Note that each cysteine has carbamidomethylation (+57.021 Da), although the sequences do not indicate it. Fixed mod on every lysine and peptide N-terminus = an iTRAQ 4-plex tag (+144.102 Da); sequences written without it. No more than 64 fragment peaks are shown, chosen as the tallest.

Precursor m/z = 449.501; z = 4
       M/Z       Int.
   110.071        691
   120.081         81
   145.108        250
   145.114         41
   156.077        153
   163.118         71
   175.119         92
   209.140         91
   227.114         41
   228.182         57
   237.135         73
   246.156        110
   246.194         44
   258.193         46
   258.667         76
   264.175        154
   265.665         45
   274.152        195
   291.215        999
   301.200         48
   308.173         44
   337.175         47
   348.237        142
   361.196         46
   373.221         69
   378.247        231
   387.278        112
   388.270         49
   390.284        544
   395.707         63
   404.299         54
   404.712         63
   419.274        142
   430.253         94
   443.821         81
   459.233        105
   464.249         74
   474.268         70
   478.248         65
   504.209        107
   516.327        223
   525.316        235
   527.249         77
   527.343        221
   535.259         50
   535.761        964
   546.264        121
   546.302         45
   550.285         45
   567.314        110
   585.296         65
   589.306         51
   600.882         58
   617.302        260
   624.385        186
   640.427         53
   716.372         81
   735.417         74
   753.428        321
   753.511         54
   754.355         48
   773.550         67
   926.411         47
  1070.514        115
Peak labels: 110.071 [imm H] | 120.081 [imm F] | 145.108 [cleaved tag] | 209.140 [internal-VH-CO] | 237.135 [internal-VH] | 246.156 [a1] | 264.175 [y3++] | 274.152 [b1] | 291.215 [y1] | 361.196 [b5++] | 390.284 [y2] | 395.707 [b6-H2O++] | 404.712 [b6++] | 430.253 [b2] | 478.248 [b7++] | 504.209 [internal-PGSFD] | 527.249 [b8-NH3++] | 527.343 [y3] | 535.761 [b8++] | 550.285 [b3-NH3] | 567.314 [b3] | 585.296 [b9++] | 1070.514 [b8]
Top candidate: ERHPGSFDVVHVK, 99%
PTMs: only the fixed ones
Molecular formula: C75[13C]6H127N23[15N]2O21
Share of listed intensity explained: 57%
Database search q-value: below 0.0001
Neutral mass: 1793.975 Da
Order taken from the database: P4-G5

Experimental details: This sample is of Mus musculus origin. The sample: material: sperm; itraq mix: Cmtm4 knockout and wild type. Protease used: trypsin. Instrument = Q Exactive.